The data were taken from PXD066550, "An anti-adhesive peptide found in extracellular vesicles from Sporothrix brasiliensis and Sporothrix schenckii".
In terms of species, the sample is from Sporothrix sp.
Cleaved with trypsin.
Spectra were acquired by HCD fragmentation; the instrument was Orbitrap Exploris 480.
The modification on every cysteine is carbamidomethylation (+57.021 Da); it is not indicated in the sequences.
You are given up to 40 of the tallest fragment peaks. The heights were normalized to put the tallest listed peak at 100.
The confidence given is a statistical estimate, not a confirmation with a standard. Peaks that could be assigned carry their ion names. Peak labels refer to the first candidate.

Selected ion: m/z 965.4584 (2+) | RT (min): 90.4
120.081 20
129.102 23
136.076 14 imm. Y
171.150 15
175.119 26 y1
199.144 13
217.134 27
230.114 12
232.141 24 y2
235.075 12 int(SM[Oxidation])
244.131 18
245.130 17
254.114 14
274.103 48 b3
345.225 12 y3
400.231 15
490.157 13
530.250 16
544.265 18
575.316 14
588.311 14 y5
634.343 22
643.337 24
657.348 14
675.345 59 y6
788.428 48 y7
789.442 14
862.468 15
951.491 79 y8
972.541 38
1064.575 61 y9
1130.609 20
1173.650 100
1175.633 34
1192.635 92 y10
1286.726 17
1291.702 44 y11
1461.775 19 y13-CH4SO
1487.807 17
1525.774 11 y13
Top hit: SADMSM[Oxidation]VQLYISNEIGR [very likely, 95%]
Modified residues: oxidation on M6; Monoisotopic mass: 1928.8972 Da; Mass error: +2.6 ppm; Intensity explained: 51%; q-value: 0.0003; Observed mass: 1928.902 Da